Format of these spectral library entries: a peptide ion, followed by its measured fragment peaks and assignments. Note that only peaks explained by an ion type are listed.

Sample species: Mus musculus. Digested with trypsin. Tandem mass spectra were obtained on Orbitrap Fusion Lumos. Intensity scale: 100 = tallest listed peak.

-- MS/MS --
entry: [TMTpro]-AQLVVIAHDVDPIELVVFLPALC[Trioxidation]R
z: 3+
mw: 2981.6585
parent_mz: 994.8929
# mz,relative abundance,label
110.071,20,imm. H
120.080,11,imm. F
169.097,7,internal-PA
175.118,94,y1
183.149,9,internal-PI-CO
211.144,5,internal-PI
242.149,5,internal-QL
253.092,9,internal-HD
282.181,6,internal-LPA
305.214,13,intact tag
324.129,8,internal-AHD
326.112,65,y2
340.186,6,internal-PIE
376.250,10,b1
439.196,28,y3
453.270,6,internal-PIEL
467.187,13,internal-HDVD
504.308,12,b2
510.233,18,y4
600.368,6,b3-NH3
607.285,100,y5
617.392,27,b3
716.460,49,b4
720.368,10,y6
815.528,64,b5
928.612,28,b6
999.648,29,b7
1136.709,11,b8
1251.735,50,b9
1350.803,18,b10
1465.828,98,b11
1562.880,9,b12
1675.962,12,b13
1805.006,47,b14
1918.087,19,b15
Estimated probability: 90%

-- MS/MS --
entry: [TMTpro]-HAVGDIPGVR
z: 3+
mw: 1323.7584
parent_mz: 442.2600
# mz,relative abundance,label
110.071,38,imm. H
158.092,7,y1-NH3
175.119,18,y1
221.640,43,b1^2
254.148,8,internal-PGV
271.173,5,y5^2
305.214,100,intact tag
314.182,3,y3-NH3
331.208,5,y3
411.234,19,y4-NH3
414.277,82,a1
428.261,22,y4
513.309,22,b2
541.344,26,y5
713.392,9,y7
784.426,6,b5
Estimated probability: 99%